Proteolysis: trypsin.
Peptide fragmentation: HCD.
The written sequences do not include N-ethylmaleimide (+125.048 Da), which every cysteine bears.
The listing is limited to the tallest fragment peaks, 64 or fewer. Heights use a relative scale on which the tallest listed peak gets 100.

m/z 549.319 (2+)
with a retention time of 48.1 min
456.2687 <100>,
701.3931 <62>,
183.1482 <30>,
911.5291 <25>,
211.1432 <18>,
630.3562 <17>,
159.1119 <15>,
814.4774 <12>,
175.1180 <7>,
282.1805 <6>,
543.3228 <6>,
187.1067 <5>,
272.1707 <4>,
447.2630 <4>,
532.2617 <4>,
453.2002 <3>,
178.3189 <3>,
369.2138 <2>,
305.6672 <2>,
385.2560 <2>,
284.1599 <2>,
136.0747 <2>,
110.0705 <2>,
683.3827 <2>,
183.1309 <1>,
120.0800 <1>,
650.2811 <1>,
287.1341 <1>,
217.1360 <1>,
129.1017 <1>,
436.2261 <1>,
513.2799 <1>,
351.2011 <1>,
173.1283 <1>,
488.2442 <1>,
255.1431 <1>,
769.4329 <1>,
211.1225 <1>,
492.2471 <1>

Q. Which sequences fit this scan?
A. SVPIASSALPR
Confidence in the match: high
Runners-up: none found

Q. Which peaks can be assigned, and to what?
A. 159.1119 a_2, 175.1180 y_1, 183.1482 int PI-CO, 187.1067 b_2, 211.1432 int PI, 255.1431 y_2-NH3, 272.1707 y_2, 282.1805 int PIA, 284.1599 b_3, 351.2011 y_7 2+, 369.2138 int PIAS, 385.2560 y_3, 447.2630 y_9-H2O 2+, 456.2687 y_9 2+, 543.3228 y_5, 630.3562 y_6, 683.3827 y_7-H2O, 701.3931 y_7, 814.4774 y_8, 911.5291 y_9

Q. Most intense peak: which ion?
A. Peak at m/z 456.2687, assigned y_9 2+: the last 9 residues (PIASSALPR), charge 2+.

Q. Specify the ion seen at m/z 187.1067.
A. The peak at m/z 187.1067 comes from b_2, that is, the first 2 residues (SV), charge 1+.